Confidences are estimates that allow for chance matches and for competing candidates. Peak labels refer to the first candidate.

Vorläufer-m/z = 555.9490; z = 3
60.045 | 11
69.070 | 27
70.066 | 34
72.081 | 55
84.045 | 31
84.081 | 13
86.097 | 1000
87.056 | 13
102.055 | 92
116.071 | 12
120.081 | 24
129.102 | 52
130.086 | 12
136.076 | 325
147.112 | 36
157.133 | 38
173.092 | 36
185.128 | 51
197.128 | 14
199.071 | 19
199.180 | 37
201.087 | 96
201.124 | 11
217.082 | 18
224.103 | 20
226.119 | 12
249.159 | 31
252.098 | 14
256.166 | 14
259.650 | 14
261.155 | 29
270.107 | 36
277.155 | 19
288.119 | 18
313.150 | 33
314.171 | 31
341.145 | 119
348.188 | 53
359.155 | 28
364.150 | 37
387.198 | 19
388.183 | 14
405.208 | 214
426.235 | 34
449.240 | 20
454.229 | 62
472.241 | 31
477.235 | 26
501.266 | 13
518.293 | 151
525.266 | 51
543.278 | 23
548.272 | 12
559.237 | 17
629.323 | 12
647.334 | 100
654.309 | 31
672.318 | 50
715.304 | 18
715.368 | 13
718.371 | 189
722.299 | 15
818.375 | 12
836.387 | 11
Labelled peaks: 147.112 (y1 +K), 261.155 (y2 +N), 348.188 (y3 +S), 405.208 (y4 +G), 518.293 (y5 +I), 259.650 (y5(2+)), 647.334 (y6 +E), 718.371 (y7 +A), 217.082 (b2 +ES), 288.119 (b3 +A), 359.155 (b4 +A), 472.241 (b5 +I), 543.278 (b6 +A), 672.318 (b7 +E), 129.102 (y1-H2O), 130.086 (y1-NH3), 387.198 (y4-H2O), 388.183 (y4-NH3), 501.266 (y5-NH3), 629.323 (y6-H2O), 199.071 (b2-H2O), 270.107 (b3-H2O), 341.145 (b4-H2O), 454.229 (b5-H2O), 525.266 (b6-H2O), 654.309 (b7-H2O), 102.055 (a1), 157.133 (AI-CO internal), 173.092 (AE-CO internal), 185.128 (AI internal), 201.087 (AE internal), 249.159 (YI-CO internal), 256.166 (AAI internal), 277.155 (YI internal), 314.171 (IAE internal), 364.150 (AEY internal), 477.235 (IAEY internal), 60.045 (Imm-S), 84.045 (Imm-E-H2O), 84.081 (Imm-K-NH3), 86.097 (Imm-L/I), 87.056 (Imm-N), 136.076 (Imm-Y)
Leading candidate: ESAAIAEYIAEIGSNK (confident)
Modifications: none; Calculated mass: 1664.8257 Da; Intensity explained: 88%; Bond coverage: 13 of 15; From protein: Elongation factor 1-gamma (CNAG_00417, J9VLI9); Precursor neutral mass: 1664.825 Da

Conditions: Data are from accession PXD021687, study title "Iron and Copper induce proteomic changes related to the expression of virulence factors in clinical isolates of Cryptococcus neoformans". The origin of the sample is Cryptococcus neoformans VNI. Sample conditions: strain: clinical isolate 2807 (VNI); material: cytoplasmic protein extract of yeast cells; medium: minimal medium. The digest was prepared with trypsin. The instrument was Q Exactive HF.